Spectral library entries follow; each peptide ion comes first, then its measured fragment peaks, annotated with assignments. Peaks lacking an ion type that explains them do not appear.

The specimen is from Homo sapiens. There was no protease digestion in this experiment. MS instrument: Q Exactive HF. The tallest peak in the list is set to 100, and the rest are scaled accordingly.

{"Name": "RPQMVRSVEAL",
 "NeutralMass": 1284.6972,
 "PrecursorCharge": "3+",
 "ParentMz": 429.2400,
 "x": [102.056, 132.102, 203.140, 254.161, 384.720, 533.288, 855.461, 926.535, 954.535, 1055.580, 1066.549, 1083.575, 1126.617, 1136.599, 1154.613],
 "intensity": [2, 20, 6, 2, 2, 2, 5, 7, 6, 40, 6, 100, 29, 3, 29],
 "annotation": ["immonium E", "y1+", "y2+", "b2+", "b6++", "b9-H2O++", "b7+", "a8+", "b8+", "a9+", "b9-NH3+", "b9+", "a10+", "b10-H2O+", "b10+"]}
ID confidence: very high

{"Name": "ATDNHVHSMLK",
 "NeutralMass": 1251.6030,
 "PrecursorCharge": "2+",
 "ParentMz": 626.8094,
 "x": [87.056, 110.072, 129.103, 130.087, 145.097, 147.113, 173.093, 242.187, 260.197, 391.238, 422.690, 426.233, 478.270, 511.226, 539.222, 553.761, 591.290, 610.294, 615.332, 618.302, 638.292, 714.398, 747.354, 775.350, 844.373, 851.459, 862.378, 965.504, 975.409, 993.418, 1080.530, 1106.500],
 "intensity": [10, 36, 96, 57, 22, 93, 11, 23, 67, 13, 29, 11, 55, 24, 51, 13, 15, 26, 81, 39, 47, 55, 15, 15, 12, 25, 87, 41, 61, 100, 82, 30],
 "annotation": ["immonium N", "immonium H", "y1-H2O+", "y1-NH3+", "a2+", "y1+", "b2+", "y2-H2O+", "y2+", "y3+", "b8-H2O++", "y7++", "y4+", "a5+", "b5+", "b10++", "y10++", "a6+", "y5+", "prec-NH3++", "b6+", "y6+", "a7+", "b7+", "b8-H2O+", "y7+", "b8+", "y8+", "b9-H2O+", "b9+", "y9+", "b10+"]}
ID confidence: very high

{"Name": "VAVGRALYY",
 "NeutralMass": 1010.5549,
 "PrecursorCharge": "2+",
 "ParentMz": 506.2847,
 "x": [72.082, 86.097, 136.076, 143.118, 171.113, 182.082, 345.145, 554.341, 639.429, 667.426, 742.394, 802.496, 830.493, 841.459, 912.498],
 "intensity": [100, 32, 56, 50, 40, 39, 13, 4, 5, 38, 49, 17, 31, 93, 52],
 "annotation": ["immonium V", "immonium L/I", "immonium Y", "a2+", "b2+", "y1+", "y2+", "b6+", "a7+", "b7+", "y6+", "a8+", "b8+", "y7+", "y8+"]}
ID confidence: very high

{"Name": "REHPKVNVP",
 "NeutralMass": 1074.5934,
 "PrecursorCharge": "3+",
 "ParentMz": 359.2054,
 "x": [84.045, 84.082, 102.055, 110.072, 116.071, 215.139, 286.151, 324.684, 365.212, 395.216, 422.726, 423.209, 439.264, 648.361, 861.467],
 "intensity": [12, 37, 13, 4, 100, 3, 11, 4, 7, 7, 5, 25, 5, 4, 9],
 "annotation": ["immonium E-H2O", "immonium K-NH3", "immonium E", "immonium H", "y1+", "y2+", "b2+", "b5++", "b6-H2O++", "a3+", "b7-NH3++", "b3+", "internal PKVN", "b5+", "b7+"]}
ID confidence: very high

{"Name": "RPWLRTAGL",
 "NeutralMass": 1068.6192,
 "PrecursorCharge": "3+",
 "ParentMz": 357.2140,
 "x": [86.097, 132.102, 159.092, 189.124, 254.161, 355.217, 517.310, 553.325, 630.394, 793.449, 853.516, 881.511, 910.538, 920.523, 938.532],
 "intensity": [54, 14, 14, 5, 7, 6, 8, 1, 4, 4, 19, 10, 86, 5, 100],
 "annotation": ["immonium L/I", "y1+", "immonium W", "y2+", "b2+", "b5++", "y5+", "b4+", "y6+", "b6-NH3+", "a7+", "b7+", "a8+", "b8-H2O+", "b8+"]}
ID confidence: very high